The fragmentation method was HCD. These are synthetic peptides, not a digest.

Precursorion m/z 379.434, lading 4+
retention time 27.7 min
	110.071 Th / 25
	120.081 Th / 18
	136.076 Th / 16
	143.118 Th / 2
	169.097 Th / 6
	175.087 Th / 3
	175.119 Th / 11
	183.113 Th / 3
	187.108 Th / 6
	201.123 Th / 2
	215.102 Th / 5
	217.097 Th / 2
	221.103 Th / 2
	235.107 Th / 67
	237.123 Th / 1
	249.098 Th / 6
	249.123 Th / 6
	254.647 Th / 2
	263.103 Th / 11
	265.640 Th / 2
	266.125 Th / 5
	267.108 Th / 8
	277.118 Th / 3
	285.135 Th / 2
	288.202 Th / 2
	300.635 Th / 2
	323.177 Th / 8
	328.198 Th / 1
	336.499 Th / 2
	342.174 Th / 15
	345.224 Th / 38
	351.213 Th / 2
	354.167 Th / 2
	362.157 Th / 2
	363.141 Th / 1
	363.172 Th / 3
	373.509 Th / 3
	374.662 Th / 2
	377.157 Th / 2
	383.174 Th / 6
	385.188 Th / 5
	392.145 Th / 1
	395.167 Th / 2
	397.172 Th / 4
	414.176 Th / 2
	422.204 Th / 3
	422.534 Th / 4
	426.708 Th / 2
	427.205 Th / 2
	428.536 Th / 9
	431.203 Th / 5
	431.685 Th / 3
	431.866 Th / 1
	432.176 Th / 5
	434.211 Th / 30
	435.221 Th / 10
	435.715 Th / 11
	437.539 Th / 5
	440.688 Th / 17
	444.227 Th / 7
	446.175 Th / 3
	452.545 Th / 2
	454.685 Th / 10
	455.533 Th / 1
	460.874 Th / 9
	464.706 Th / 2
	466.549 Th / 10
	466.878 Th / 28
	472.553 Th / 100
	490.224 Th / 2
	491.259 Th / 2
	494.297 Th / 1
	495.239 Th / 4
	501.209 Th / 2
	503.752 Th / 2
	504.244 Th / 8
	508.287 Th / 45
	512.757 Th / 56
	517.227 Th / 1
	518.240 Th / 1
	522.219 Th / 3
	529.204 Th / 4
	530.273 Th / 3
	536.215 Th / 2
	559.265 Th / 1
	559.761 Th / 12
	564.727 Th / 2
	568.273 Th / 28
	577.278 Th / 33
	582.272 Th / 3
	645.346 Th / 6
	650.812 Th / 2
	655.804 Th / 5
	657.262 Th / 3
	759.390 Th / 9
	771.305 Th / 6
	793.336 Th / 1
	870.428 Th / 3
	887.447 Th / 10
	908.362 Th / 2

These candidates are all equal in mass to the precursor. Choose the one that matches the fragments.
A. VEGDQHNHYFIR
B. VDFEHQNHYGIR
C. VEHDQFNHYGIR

B, VDFEHQNHYGIR. The matched b and y ions number 3 for A, 18 for B and 9 for C.

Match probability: 99%
Peak labels: 110.071 -> immonium H, 120.081 -> immonium F, 136.076 -> immonium Y, 175.119 -> y1, 187.108 -> a2, 215.102 -> b2, 235.107 -> internal DF-CO, 249.098 -> internal EH-H2O, 249.123 -> internal FE-CO, 254.647 -> y4^2, 263.103 -> internal DF, 266.125 -> internal HQ, 267.108 -> internal EH, 277.118 -> internal FE, 288.202 -> y2, 323.177 -> y5^2, 328.198 -> y3-NH3, 342.174 -> y8^3, 345.224 -> y3, 377.157 -> internal EHQ-H2O, 385.188 -> y9^3, 392.145 -> internal DFE, 395.167 -> internal EHQ, 414.176 -> internal FEH, 434.211 -> y10^3, 435.715 -> y7-NH3^2, 444.227 -> y7^2, 472.553 -> y11^3, 491.259 -> y4-NH3, 504.244 -> y8-NH3^2, 508.287 -> y4, 512.757 -> y8^2, 517.227 -> internal HQNH, 529.204 -> internal DFEH, 568.273 -> y9-H2O^2, 577.278 -> y9^2, 645.346 -> y5, 650.812 -> y10^2, 759.390 -> y6, 870.428 -> y7-NH3, 887.447 -> y7